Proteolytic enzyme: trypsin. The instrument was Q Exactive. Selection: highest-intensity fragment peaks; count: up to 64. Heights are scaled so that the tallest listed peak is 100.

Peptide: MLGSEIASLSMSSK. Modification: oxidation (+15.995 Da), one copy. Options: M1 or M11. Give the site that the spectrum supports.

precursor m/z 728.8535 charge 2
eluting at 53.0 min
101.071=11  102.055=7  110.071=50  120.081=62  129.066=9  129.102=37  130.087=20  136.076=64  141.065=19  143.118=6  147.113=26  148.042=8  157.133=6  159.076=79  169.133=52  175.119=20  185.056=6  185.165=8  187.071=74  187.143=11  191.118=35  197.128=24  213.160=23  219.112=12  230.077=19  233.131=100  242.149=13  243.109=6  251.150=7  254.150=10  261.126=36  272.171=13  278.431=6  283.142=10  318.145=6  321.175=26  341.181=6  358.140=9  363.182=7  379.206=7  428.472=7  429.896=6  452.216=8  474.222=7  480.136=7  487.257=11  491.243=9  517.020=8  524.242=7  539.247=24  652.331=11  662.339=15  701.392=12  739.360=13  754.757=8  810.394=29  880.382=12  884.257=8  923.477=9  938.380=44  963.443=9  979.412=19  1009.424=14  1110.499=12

The fragment evidence, b2 at 261.126, y5 at 539.247 and y8 at 810.394, agrees with M1 but not with M11. It is on M1, making the peptide M(ox)LGSEIASLSMSSK.

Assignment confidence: near certain, 99%
Fragment ions: 102.06 = imm(E), 129.10 = y1-H2O, 130.09 = y1-NH3, 147.11 = y1, 197.13 = b2-CH4SO, 233.13 = a2, 254.15 = b3-CH4SO, 261.13 = b2, 318.15 = b3, 321.18 = y3, 341.18 = b4-CH4SO, 452.22 = y4, 539.25 = y5, 652.33 = y6, 739.36 = y7, 810.39 = y8, 923.48 = y9